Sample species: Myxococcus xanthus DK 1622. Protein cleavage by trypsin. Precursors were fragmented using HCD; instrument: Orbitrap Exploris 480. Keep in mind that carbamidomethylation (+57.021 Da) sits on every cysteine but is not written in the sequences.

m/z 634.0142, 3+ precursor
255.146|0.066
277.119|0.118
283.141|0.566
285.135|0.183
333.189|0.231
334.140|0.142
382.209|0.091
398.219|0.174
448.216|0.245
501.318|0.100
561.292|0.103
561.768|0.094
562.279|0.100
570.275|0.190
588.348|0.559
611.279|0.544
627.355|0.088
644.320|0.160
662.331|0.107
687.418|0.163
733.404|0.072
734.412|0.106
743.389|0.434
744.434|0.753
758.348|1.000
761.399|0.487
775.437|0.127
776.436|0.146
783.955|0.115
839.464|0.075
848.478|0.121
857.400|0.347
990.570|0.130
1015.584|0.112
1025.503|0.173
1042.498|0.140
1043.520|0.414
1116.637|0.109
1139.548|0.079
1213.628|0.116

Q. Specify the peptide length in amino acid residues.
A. Residue count: 18.

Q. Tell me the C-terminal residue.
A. Residue: arginine (R).

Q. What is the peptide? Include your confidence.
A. GFEVLTHTSALGVSNLVR
Assignment confidence: 99%
Competing matches: nothing close

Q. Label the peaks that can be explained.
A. 334.140 b3 | 501.318 y4 | 588.348 y5 | 627.355 y12^2+ | 687.418 y6 | 734.412 y14^2+ | 744.434 y7 | 775.437 y15-NH3^2+ | 783.955 y15^2+ | 839.464 y16-H2O^2+ | 848.478 y16^2+ | 1015.584 y10 | 1025.503 b10-H2O | 1043.520 b10 | 1116.637 y11 | 1213.628 b12

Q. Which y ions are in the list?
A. y4, y5, y6, y7, y10, y11, y12, y14, y15 and y16.

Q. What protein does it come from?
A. Response regulator (MXAN_0732, Q1DEC5), residues 29 to 46.